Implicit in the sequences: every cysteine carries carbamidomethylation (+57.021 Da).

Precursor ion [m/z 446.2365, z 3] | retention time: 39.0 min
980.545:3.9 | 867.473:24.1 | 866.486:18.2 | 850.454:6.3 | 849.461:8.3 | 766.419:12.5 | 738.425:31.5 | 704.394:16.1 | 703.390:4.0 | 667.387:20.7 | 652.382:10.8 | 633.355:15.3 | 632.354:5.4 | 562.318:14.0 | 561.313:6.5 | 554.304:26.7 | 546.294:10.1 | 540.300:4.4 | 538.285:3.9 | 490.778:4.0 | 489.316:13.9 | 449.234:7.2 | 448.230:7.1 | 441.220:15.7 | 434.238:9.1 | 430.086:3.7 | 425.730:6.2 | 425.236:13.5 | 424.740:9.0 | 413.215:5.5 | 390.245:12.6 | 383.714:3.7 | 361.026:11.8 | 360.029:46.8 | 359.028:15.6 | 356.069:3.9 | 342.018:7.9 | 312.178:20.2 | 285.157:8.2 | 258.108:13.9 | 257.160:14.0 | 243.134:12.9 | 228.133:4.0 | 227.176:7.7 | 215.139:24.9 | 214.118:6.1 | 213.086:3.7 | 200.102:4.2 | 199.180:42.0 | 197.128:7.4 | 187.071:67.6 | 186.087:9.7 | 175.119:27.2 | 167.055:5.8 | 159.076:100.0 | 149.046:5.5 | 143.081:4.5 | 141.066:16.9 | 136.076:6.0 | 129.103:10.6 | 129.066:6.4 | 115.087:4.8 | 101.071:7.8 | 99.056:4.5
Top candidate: DAAGGVQAIIEHR
Posterior probability: 0.99
PTMs: none | Calculated monoisotopic mass: 1335.6895 Da | Mass error: -1.4 ppm | Bonds covered: 9 of 12 | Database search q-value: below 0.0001 | Observed mass: 1335.688 Da | Order not fixed by the main ion series: D1-A2, G4-V6
Fragment matches:
101.071	Imm-Q
115.087	int. AA-CO
129.066	int. AG
143.081	int. AA
159.076	a_2
175.119	y_1
186.087	int. AGG
187.071	b_2
200.102	int. QA
214.118	int. GGV
215.139	int. IE-CO
228.133	int. VQ
243.134	int. IE
258.108	b_3
285.157	int. GVQ
312.178	y_2
424.740	y_7-H2O++
425.236	y_7-NH3++
441.220	y_3
540.300	y_10++
554.304	y_4
667.387	y_5
738.425	y_6
849.461	y_7-NH3
866.486	y_7
Probable co-eluting peptide: LIELTNYVSKR [z=3] - b_2 227.176, y_3 390.245, y_4 489.316, y_5 652.382, y_6 766.419, y_7 867.473, y_8 980.545

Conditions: The biological source of the sample is Frankia alni ACN14a. Sample details: strain: ACN14a. Digest: trypsin. The instrument was Q Exactive.